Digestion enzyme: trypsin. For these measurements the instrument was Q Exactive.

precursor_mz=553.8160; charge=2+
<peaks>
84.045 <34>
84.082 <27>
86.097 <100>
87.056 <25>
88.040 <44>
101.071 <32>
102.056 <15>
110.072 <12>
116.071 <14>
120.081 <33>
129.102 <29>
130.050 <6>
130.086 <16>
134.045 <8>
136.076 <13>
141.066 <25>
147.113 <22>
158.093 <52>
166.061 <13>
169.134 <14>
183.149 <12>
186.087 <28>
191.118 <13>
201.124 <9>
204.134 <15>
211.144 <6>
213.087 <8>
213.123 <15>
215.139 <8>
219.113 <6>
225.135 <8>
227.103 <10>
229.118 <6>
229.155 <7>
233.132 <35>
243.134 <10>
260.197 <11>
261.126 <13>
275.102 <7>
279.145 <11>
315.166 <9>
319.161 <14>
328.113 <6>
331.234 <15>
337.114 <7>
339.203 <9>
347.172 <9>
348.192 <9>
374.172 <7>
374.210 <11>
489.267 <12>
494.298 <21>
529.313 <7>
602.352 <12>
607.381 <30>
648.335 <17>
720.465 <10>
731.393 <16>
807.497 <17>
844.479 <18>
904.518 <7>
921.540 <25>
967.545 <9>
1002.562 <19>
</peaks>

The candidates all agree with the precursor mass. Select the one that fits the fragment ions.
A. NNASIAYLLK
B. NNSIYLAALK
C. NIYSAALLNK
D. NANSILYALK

D, sequence NANSILYALK. Matching the b and y ions to the spectrum gives 5 for A, 3 for B, 1 for C and 9 for D.

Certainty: 99%
Marked peaks:
mz,ion
86.097,imm. L/I
158.093,a2
607.381,y5
129.102,y1-H2O
186.087,b2
84.082,imm. K-NH3
87.056,a1
921.540,y8
147.113,y1
494.298,y4
807.497,y7
130.086,y1-NH3
331.234,y3
136.076,imm. Y
260.197,y2
720.465,y6
348.192,int(LYA)
315.166,int(NSI)
904.518,y8-NH3